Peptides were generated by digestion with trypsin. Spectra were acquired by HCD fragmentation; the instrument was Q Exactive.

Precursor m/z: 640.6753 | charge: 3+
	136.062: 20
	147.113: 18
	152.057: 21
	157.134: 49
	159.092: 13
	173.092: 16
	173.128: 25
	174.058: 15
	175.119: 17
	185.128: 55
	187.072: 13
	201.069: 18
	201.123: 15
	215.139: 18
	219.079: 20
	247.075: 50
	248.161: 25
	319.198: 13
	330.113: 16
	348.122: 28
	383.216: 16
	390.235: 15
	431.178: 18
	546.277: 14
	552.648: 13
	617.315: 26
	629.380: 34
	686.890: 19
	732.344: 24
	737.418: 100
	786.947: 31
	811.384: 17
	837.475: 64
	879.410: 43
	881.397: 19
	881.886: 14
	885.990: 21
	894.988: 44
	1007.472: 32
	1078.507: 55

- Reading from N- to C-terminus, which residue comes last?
  Residue: lysine (K).

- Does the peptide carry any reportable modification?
  Negative.

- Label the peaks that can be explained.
  y1 147.113; y2 248.161; y3 319.198; y4 390.235; y12++ 629.380; y13++ 686.890; y14++ 737.418; y15++ 786.947; y16++ 837.475; y17++ 894.988; b2 247.075; b3 348.122; y17-H2O++ 885.990; b3-H2O 330.113; a2 219.079; int. AT 173.092; int. TV-CO 173.128; int. TV 201.123

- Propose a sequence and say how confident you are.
  MDTVTDLSLREIGVAATK
Estimated confidence: 99%

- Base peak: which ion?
  That peak, m/z 737.418, is y14++: the last 14 residues (TDLSLREIGVAATK), charge 2+.

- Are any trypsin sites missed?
  1, after R10.

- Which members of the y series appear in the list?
  y1, y2, y3, y4, y12, y13, y14, y15, y16 and y17.